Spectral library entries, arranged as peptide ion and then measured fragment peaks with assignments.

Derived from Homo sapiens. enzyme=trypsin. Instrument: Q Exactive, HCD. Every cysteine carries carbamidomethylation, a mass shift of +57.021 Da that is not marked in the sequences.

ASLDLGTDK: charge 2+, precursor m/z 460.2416
201.123 34 internal-SL
213.023 17
215.139 33
217.082 12 internal-TD
221.085 28
222.085 11
225.043 100
225.124 8
226.043 33
227.022 10
227.040 10
229.118 20 internal-LD
239.095 89
240.095 33
241.093 12
254.149 10 b3-H2O
262.139 17 y2
276.166 12
284.196 8
288.119 8
295.103 19
299.062 83
301.059 15
313.113 7
316.150 10 y6-NH3 2+
363.188 12 y3
381.211 91
387.187 13 b4
389.249 12
402.199 9 y4-H2O
420.209 39 y4
458.268 7
515.280 8 y5-H2O
533.293 57 y5
589.333 14
630.310 10 y6-H2O
648.319 98 y6
676.361 53
761.403 61 y7
848.434 26 y8
Probability correct: 0.99

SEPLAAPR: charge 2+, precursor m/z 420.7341
200.139 16
201.123 3
211.144 20 internal-PL
217.082 20 b2
226.364 3
227.629 4
228.135 3
255.076 3
255.145 16 y2-NH3
272.170 8 y2
282.107 3
282.180 7 internal-PLA
293.897 3
297.583 5
303.598 4
308.177 3
309.960 4
310.609 8
312.695 44 y6 2+
314.131 3 b3
326.183 4 y3-NH3
332.193 5
333.121 16
343.210 14 y3
353.218 5 internal-PLAA
369.187 6
387.198 6
391.193 5
403.859 3
414.245 100 y4
477.168 3
518.289 4
519.165 4
527.329 55 y5
528.212 3
543.321 6
594.165 3
612.308 4
615.345 19
624.383 89 y6
Probability correct: 0.99

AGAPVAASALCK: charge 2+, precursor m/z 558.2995
200.103 6 b3
200.139 7
201.123 10
204.134 7
215.139 28
226.118 7 internal-GAP
228.134 6
230.114 6 internal-AAS
254.149 5
268.165 17 internal-APV
282.144 5
297.155 6 b4
307.143 27 y2
311.171 5
318.177 12
325.187 5 internal-GAPV
339.166 8
339.203 6 internal-APVA
343.208 8
417.245 12
420.228 9 y3
431.238 6
458.749 29 y9 2+
486.293 15
491.265 8 y4
513.313 5
528.278 6
578.294 20 y5
600.345 14
646.352 13
649.334 31 y6
699.377 5
720.370 100 y7
725.399 12
729.392 14
819.438 28 y8
857.458 5
873.477 15
889.452 6
916.492 24 y9
Probability correct: 0.99